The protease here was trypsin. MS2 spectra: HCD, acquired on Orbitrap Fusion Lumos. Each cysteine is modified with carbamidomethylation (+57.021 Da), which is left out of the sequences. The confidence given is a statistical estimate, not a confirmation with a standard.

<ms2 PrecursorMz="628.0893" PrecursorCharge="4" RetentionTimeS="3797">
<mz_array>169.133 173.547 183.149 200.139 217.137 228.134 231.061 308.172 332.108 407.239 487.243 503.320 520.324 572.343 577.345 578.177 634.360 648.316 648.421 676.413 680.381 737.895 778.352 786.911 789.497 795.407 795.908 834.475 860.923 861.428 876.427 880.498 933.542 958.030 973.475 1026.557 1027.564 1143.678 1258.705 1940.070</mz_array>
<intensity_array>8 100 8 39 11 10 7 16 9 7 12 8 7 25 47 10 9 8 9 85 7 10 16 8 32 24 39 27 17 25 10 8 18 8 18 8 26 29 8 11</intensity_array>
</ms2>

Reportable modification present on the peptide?
None to report.

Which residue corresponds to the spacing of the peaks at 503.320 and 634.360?
With a residue mass of 131.040, methionine (M) matches the gap of 131.040.

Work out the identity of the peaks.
[(503.320, "y4"), (634.360, "y5"), (834.475, "y7"), (933.542, "y8"), (1143.678, "y10"), (572.343, "y10^2"), (1258.705, "y11"), (680.381, "y12^2"), (737.895, "y13^2"), (795.407, "y14^2"), (860.923, "y15^2"), (308.172, "b3"), (407.239, "b4"), (520.324, "b5"), (577.345, "b6"), (676.413, "b7"), (789.497, "b8"), (648.421, "a7"), (231.061, "int(DD)"), (332.108, "int(DDT)"), (795.908, "y14^2 iso1"), (861.428, "y15^2 iso1")]

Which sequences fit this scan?
VHAVIGVLMDDTDPLVTVMKVEK, probability 99%

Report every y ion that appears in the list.
y4, y5, y7, y8, y10, y11, y12, y13, y14 and y15.

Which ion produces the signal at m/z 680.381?
Assignment for m/z 680.381: y12^2, i.e. the last 12 residues (TDPLVTVMKVEK), charge 2+.

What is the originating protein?
26S proteasome regulatory subunit 4 (Psmc1, P62192), residues 156 to 178.